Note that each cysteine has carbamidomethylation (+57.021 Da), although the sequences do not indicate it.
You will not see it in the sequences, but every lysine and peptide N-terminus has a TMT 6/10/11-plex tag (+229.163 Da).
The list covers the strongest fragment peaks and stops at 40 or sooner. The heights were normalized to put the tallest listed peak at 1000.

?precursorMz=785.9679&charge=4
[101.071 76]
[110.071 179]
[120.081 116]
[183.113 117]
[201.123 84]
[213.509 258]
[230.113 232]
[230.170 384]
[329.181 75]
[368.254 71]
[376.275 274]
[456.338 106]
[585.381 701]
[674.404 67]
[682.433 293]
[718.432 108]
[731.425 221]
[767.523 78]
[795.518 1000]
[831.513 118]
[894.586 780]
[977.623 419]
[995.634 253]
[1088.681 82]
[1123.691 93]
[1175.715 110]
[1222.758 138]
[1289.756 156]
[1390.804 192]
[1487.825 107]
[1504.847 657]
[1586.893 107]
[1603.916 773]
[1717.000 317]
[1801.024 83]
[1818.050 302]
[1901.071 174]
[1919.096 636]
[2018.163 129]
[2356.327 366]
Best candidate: LLEPLVTQVTTLVNTNSKGPSNK (firm)
Chemical formula: C131[13C]12H245N32[15N]3O42
Error: -0.0 ppm
Matched intensity: 88%
From protein: Catenin alpha-1 (CTNNA1, P35221)
Species: Homo sapiens
Observed mass: 3139.842 Da
Order not fixed by the main ion series: L1-L2, P20-N22
Fragment ions:
* 376.28 = y1
* 674.40 = y4
* 731.43 = y5
* 1088.68 = y6
* 1175.72 = y7
* 1289.76 = y8
* 1390.80 = y9
* 1504.85 = y10
* 1603.92 = y11
* 1717.00 = y12
* 1818.05 = y13
* 1919.10 = y14
* 2018.16 = y15
* 456.34 = b2
* 585.38 = b3
* 682.43 = b4
* 795.52 = b5
* 894.59 = b6
* 995.63 = b7
* 1123.69 = b8
* 1222.76 = b9
* 1487.83 = y10-NH3
* 1586.89 = y11-NH3
* 1801.02 = y13-NH3
* 1901.07 = y14-H2O
* 977.62 = b7-H2O
* 767.52 = a5
* 183.11 = int. VT-H2O
* 201.12 = int. VT
* 230.11 = int. TQ
* 329.18 = int. VTQ
* 101.07 = Imm-Q
* 230.17 = intact tag

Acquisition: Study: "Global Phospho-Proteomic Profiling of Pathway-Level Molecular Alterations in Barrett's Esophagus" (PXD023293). The sample was prepared from Homo sapiens. Peptides were produced with trypsin as the protease. For these measurements the instrument was Q Exactive HF-X. Fragments with a clear isotope pattern were recalculated as singly charged ions.